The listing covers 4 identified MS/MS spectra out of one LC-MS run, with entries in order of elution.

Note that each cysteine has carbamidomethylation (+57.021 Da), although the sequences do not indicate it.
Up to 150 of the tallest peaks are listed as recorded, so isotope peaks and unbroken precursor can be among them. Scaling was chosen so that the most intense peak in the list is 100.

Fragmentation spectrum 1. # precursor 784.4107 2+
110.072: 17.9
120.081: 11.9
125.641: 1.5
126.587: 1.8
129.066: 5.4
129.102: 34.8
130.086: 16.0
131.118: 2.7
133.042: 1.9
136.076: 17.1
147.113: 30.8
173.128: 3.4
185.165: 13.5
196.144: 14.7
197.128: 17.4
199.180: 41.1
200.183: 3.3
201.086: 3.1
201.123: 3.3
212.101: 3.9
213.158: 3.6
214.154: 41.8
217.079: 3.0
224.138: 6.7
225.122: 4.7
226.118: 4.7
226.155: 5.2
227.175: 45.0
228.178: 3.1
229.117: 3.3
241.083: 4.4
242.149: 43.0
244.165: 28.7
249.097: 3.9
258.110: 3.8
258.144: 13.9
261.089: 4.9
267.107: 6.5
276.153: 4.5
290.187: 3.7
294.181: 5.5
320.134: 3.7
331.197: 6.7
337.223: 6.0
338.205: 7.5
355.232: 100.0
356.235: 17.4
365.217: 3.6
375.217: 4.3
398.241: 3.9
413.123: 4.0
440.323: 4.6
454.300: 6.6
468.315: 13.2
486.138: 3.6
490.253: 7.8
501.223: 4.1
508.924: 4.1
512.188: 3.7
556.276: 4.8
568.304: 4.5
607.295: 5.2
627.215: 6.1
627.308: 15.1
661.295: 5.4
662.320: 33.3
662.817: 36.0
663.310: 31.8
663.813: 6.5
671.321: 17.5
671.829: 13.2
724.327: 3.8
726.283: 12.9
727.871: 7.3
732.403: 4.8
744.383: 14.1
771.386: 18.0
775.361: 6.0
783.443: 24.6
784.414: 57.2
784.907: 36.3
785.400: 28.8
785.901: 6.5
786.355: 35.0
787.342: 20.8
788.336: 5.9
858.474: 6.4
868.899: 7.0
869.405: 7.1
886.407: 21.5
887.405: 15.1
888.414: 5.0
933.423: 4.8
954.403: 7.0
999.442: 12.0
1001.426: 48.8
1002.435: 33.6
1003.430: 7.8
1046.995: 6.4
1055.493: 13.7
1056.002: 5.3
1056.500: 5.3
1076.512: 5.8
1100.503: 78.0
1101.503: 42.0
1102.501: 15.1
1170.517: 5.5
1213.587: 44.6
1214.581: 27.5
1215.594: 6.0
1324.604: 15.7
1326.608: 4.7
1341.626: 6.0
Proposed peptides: {"ILQIVDVCHDVEK": "confident"}
Assignments: 147.113: y1, 276.153: y2, 375.217: y3, 490.253: y4, 627.308: y5, 787.342: y6, 886.407: y7, 1001.426: y8, 501.223: y8^2+, 1100.503: y9, 1213.587: y10, 607.295: y10^2+, 1341.626: y11, 671.321: y11^2+, 727.871: y12^2+, 227.175: b2, 355.232: b3, 468.315: b4, 129.102: y1-H2O, 130.086: y1-NH3, 258.144: y2-H2O, 1324.604: y11-NH3, 662.320: y11-H2O^2+, 662.817: y11-NH3^2+, 337.223: b3-H2O, 338.205: b3-NH3, 199.180: a2, 440.323: a4, 784.414: precursor^2+, 185.165: internal IV-CO, 201.123: internal VE-CO, 213.158: internal IV, 214.154: internal LQ-CO, 229.117: internal VE, 242.149: internal LQ, 413.123: internal CHD, 454.300: internal LQIV, 512.188: internal DVCH, 110.072: imm H, 133.042: imm C(cam), 200.183: a2 13C, 228.178: b2 13C, 356.235: b3 13C, 887.405: y7 13C, 888.414: y7 13C2, 1002.435: y8 13C, 1003.430: y8 13C2, 1101.503: y9 13C, 1102.501: y9 13C2, 1214.581: y10 13C, 1215.594: y10 13C2

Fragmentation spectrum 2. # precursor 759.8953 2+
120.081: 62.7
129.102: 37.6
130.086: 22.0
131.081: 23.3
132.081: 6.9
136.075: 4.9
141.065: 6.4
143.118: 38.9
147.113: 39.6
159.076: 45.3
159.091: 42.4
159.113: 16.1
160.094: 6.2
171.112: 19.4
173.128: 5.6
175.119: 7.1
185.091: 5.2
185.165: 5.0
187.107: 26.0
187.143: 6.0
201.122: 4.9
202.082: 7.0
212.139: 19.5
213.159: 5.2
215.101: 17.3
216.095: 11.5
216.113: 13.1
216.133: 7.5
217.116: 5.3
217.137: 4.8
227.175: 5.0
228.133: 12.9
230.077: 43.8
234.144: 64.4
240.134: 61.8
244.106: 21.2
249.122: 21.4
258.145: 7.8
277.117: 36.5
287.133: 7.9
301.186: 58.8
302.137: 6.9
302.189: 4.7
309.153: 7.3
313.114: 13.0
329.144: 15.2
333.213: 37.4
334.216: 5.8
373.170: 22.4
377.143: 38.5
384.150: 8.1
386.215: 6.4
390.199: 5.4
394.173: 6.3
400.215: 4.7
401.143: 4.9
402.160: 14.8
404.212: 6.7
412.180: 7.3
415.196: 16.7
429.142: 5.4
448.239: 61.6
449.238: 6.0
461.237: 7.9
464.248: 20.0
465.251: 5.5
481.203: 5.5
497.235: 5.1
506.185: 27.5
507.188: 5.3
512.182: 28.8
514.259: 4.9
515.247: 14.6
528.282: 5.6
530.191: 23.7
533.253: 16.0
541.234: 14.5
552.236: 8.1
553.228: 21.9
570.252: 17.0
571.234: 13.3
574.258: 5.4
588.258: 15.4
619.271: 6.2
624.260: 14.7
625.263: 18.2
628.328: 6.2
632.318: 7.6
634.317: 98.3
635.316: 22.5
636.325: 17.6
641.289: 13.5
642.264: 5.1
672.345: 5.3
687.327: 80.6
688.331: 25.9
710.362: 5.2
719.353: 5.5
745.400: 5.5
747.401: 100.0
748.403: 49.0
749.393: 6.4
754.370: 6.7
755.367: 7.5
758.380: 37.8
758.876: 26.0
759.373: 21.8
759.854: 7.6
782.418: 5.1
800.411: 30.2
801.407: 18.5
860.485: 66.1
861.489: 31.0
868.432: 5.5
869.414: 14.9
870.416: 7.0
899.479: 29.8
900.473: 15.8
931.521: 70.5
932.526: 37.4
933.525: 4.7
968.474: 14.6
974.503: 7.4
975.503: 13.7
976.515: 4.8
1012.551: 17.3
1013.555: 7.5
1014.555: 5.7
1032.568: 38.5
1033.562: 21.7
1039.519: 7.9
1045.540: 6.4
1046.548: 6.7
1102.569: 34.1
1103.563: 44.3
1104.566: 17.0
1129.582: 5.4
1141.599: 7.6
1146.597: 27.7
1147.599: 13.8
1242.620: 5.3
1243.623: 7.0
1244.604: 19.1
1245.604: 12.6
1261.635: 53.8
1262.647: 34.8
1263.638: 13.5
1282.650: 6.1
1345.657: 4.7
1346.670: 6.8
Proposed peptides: {"ASVDNTAIIWDVSK": "confident"}
Assignments: 147.113: y1, 234.144: y2, 333.213: y3, 448.239: y4, 634.317: y5, 747.401: y6, 860.485: y7, 931.521: y8, 1032.568: y9, 1261.635: y11, 159.076: b2, 258.145: b3, 373.170: b4, 588.258: b6, 129.102: y1-H2O, 130.086: y1-NH3, 216.133: y2-H2O, 1129.582: y10-NH3, 1243.623: y11-H2O, 1244.604: y11-NH3, 672.345: y12-NH3^2+, 141.065: b2-H2O, 240.134: b3-H2O, 570.252: b6-H2O, 571.234: b6-NH3, 641.289: b7-H2O, 754.370: b8-H2O, 868.432: b9-NH3, 131.081: a2, 159.113: internal SV-CO, 187.107: internal SV, 202.082: internal DN-CO, 215.101: internal VD, 216.095: internal NT, 227.175: internal II, 230.077: internal DN, 287.133: internal NTA, 329.144: internal VDN, 400.215: internal NTAI, 402.160: internal DNTA, 415.196: internal IWD, 528.282: internal IIWD, 159.091: imm W, 160.094: imm W 13C, 334.216: y3 13C, 449.238: y4 13C, 635.316: y5 13C, 636.325: y5 13C2, 748.403: y6 13C, 861.489: y7 13C, 932.526: y8 13C, 933.525: y8 13C2, 1245.604: y11-NH3 13C, 1262.647: y11 13C

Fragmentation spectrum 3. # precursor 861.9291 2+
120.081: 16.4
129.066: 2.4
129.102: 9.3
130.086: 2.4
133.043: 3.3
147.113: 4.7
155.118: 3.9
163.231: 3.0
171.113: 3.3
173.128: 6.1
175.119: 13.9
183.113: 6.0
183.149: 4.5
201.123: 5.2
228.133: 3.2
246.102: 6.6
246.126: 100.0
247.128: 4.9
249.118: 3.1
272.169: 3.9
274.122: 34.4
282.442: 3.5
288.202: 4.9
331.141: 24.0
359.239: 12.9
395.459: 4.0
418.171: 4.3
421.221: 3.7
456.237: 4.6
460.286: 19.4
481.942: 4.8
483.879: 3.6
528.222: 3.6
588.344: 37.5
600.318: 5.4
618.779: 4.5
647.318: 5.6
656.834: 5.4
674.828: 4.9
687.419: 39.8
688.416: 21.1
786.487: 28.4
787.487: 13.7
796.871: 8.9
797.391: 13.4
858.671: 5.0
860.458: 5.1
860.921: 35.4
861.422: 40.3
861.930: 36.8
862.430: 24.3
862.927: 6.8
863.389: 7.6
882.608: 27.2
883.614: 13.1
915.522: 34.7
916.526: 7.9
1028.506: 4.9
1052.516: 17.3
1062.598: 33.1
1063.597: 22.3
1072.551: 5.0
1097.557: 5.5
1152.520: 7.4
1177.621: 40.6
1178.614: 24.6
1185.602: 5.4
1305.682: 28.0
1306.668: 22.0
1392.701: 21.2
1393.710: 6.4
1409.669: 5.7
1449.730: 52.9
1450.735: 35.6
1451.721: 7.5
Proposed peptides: {"CLGSQDFEVVQTALR": "confident"}
Assignments: 175.119: y1, 288.202: y2, 359.239: y3, 460.286: y4, 588.344: y5, 687.419: y6, 786.487: y7, 915.522: y8, 1062.598: y9, 1177.621: y10, 1305.682: y11, 1392.701: y12, 1449.730: y13, 274.122: b2, 331.141: b3, 418.171: b4, 528.222: b5-H2O, 133.043: a1, 246.126: a2, 861.930: precursor^2+, 171.113: internal LG, 228.133: internal VQ, 120.081: imm F, 247.128: a2 13C, 688.416: y6 13C, 787.487: y7 13C, 862.430: precursor^2+ 13C, 862.927: precursor^2+ 13C2, 916.526: y8 13C, 1063.597: y9 13C, 1393.710: y12 13C, 1450.735: y13 13C

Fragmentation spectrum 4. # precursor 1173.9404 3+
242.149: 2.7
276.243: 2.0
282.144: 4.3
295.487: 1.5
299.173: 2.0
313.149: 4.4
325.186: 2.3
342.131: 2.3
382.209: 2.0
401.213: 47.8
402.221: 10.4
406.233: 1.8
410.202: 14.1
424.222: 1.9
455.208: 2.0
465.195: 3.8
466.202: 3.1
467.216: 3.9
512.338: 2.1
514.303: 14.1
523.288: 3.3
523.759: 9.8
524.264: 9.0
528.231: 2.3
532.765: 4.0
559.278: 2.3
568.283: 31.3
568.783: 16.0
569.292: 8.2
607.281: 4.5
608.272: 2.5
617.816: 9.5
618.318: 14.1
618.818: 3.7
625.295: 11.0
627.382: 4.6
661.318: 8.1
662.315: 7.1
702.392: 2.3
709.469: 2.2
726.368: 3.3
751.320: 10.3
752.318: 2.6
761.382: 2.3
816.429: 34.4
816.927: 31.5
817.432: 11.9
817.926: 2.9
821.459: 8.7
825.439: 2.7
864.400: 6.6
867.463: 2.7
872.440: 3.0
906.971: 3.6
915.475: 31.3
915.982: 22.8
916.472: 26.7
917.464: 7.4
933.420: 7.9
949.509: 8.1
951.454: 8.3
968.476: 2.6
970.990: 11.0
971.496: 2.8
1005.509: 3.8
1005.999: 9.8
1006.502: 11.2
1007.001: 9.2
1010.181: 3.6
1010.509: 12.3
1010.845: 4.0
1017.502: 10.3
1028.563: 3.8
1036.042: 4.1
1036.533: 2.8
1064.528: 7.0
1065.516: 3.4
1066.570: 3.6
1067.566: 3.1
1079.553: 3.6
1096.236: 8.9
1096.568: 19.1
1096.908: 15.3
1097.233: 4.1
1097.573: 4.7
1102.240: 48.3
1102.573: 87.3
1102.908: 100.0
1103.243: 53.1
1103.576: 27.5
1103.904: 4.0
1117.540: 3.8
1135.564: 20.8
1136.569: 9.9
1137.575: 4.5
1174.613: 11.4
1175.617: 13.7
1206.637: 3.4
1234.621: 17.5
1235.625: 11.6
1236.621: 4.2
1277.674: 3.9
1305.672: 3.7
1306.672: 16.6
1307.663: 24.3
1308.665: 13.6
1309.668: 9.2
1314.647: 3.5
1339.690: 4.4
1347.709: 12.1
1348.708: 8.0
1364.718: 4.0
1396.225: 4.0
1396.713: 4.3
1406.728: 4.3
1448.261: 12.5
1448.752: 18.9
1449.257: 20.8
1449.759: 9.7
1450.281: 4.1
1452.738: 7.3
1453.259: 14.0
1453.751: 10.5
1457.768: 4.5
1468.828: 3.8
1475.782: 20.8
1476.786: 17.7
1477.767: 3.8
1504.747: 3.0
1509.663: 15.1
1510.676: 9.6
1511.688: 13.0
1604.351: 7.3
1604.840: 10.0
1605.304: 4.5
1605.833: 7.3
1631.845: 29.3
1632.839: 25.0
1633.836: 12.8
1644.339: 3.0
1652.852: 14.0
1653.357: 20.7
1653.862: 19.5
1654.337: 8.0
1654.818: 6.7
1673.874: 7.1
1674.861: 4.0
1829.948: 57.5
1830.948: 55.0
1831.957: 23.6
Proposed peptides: {"SQPPSQPEDLSLAVLQPTPQVTQEQGHLLPER": "fairly confident"}
Assignments: 401.213: y3, 514.303: y4, 627.382: y5, 821.459: y7, 949.509: y8, 1206.637: y10, 1307.663: y11, 1406.728: y12, 1631.845: y14, 816.429: y14^2+, 1829.948: y16, 915.475: y16^2+, 1036.042: y18^2+, 1448.261: y26^2+, 1604.351: y29^2+, 1652.852: y30^2+, 1102.240: y30^3+, 313.149: b3, 410.202: b4, 625.295: b6, 906.971: y16-NH3^2+, 970.990: y17-NH3^2+, 1644.339: y30-NH3^2+, 607.281: b6-H2O, 608.272: b6-NH3, 382.209: a4, 242.149: internal LQ, 282.144: internal PPS, 325.186: internal PQV, 342.131: internal PED, 523.288: internal PTPQV, 816.927: y14^2+ 13C, 817.432: y14^2+ 13C2, 915.982: y16^2+ 13C, 971.496: y17-NH3^2+ 13C, 1102.573: y30^3+ 13C, 1102.908: y30^3+ 13C2, 1103.243: y30^3+ 13C3, 1308.665: y11 13C, 1309.668: y11 13C2, 1448.752: y26^2+ 13C, 1449.257: y26^2+ 13C2, 1449.759: y26^2+ 13C3, 1604.840: y29^2+ 13C, 1632.839: y14 13C, 1633.836: y14 13C2, 1653.357: y30^2+ 13C, 1653.862: y30^2+ 13C2, 1830.948: y16 13C, 1831.957: y16 13C2

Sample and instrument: Material from Homo sapiens was analysed. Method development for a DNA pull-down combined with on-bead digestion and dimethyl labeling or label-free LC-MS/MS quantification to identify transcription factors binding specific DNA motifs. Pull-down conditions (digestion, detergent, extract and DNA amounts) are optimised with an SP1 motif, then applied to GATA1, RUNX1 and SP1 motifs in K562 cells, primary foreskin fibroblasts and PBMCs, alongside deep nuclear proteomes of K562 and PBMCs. Fragmentation type: HCD.